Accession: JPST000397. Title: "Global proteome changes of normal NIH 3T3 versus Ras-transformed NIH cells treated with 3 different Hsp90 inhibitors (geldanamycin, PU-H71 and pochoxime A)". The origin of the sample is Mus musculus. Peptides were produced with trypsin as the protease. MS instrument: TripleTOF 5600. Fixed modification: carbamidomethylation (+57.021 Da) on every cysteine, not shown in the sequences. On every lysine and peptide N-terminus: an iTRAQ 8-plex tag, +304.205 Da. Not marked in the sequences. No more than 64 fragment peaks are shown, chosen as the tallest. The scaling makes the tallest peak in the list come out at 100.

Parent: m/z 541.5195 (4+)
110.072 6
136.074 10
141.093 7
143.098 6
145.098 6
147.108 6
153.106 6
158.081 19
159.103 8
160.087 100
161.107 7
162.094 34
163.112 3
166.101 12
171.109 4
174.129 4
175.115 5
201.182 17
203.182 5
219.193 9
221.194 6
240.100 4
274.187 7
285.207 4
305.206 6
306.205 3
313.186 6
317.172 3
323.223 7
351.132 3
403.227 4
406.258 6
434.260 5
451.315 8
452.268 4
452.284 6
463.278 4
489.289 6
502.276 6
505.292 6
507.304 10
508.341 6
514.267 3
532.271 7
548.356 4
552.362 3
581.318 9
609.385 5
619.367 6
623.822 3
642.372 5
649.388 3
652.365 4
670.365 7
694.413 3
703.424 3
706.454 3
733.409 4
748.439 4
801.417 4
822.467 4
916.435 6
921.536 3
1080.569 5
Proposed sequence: FELQHGTEEQQEEVR
Est. probability: 90%
Also possible: none found
Modifications: only the fixed ones; Calculated monoisotopic mass: 2162.0547 Da; Error: -2.7 ppm; Bonds covered: 8 of 14; Species: Mus musculus; Neutral mass: 2162.049 Da; Order taken from the database: H5-E8, E9-Q11, V14-R15
Identified fragments:
274.187 y2+ +VR
403.227 y3+ +E
532.271 y4+ +E
452.284 b1+ +F
581.318 b2+ +E
694.413 b3+ +L
822.467 b4+ +Q
623.822 b8++
514.267 y4-H2O+
110.072 imm H